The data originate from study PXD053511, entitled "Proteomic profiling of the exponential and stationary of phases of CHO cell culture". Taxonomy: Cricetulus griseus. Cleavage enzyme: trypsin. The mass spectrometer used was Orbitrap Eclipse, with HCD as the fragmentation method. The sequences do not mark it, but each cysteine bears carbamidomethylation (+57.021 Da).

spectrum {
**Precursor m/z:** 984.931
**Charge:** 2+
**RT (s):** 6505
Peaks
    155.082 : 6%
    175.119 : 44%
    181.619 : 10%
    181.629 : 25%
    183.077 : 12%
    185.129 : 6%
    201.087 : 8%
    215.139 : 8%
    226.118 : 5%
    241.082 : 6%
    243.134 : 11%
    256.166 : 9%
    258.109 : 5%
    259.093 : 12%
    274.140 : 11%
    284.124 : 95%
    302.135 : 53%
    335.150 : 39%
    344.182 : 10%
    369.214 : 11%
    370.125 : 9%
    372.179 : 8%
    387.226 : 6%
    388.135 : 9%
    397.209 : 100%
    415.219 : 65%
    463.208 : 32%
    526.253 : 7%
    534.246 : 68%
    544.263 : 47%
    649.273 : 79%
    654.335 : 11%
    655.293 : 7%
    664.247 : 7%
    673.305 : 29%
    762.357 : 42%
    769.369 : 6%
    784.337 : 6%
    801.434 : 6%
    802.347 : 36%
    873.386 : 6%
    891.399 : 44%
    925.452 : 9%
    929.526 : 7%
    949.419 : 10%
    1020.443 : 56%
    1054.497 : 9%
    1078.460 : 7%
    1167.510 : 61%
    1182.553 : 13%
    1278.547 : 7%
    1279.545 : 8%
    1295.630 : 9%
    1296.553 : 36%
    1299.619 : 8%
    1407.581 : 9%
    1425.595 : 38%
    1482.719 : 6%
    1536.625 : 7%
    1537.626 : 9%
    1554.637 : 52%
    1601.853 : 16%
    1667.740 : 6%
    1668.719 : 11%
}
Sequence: (ac)-SATIEEEFEELDAQCR, probability 0.99
PTMs: acetylation on the N-terminus
Molecular formula: C81H125N21O34S
Theoretical neutral mass: 1967.8419 Da
Bonds covered: 14 of 15
Protein: Tyrosine-protein phosphatase non-receptor type (Ptpn2, A0A9J7FEZ5)
Neutral mass: 1967.847 Da
What each peak is: 175.119 is y1, 183.077 is b2-H2O, 201.087 is b2, 215.139 is int TI, 241.082 is int EE-H2O, 243.134 is int IE, 259.093 is int EE, 274.140 is a3, 284.124 is b3-H2O, 302.135 is b3, 335.150 is y2, 344.182 is int TIE, 370.125 is int EEE-H2O, 372.179 is int IEE, 387.226 is a4, 388.135 is int EEE, 397.209 is b4-H2O, 415.219 is b4, 463.208 is y3, 526.253 is b5-H2O, 534.246 is y4, 544.263 is b5, 649.273 is y5, 655.293 is b6-H2O, 673.305 is b6, 762.357 is y6, 784.337 is b7-H2O, 802.347 is b7, 873.386 is y7-H2O, 891.399 is y7, 949.419 is b8, 1020.443 is y8, 1078.460 is b9, 1167.510 is y9, 1278.547 is y10-H2O, 1279.545 is y10-H2O isotope, 1296.553 is y10, 1407.581 is y11-H2O, 1425.595 is y11, 1536.625 is y12-H2O, 1537.626 is y12-NH3, 1554.637 is y12